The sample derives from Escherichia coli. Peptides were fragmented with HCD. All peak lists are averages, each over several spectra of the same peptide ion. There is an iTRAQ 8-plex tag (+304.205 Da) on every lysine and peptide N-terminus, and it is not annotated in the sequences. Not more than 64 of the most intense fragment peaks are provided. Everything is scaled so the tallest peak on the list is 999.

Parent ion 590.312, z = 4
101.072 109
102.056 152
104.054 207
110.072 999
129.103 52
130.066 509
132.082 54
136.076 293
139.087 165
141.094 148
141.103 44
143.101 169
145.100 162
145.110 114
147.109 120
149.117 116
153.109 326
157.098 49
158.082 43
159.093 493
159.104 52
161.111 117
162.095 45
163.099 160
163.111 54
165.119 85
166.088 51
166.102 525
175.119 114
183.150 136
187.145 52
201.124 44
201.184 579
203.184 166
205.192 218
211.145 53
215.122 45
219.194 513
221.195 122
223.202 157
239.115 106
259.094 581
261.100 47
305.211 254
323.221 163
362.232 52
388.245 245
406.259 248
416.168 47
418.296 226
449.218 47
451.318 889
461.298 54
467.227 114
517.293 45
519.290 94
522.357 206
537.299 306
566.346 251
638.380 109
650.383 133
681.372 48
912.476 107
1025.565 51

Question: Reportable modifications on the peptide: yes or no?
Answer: Yes. The peptide carries the following: deamidation on N5.

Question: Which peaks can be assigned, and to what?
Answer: y1 +K at 451.318, y2 +D at 566.346, y3 +D at 681.372, b1 +T at 406.259, b2 +M at 537.299, b3 +L at 650.383, b5 +FN(+0.98) at 912.476, b6 +I at 1025.565, b2-18 at 519.290, int(N(+0.98)IHT) at 467.227, Imm-M at 104.054, Imm-H at 110.072, Imm-W at 159.093, whole tag at 305.211

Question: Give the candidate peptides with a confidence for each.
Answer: TMLFN(+0.98)IHTLDWDDK
Confidence in the match: 0.99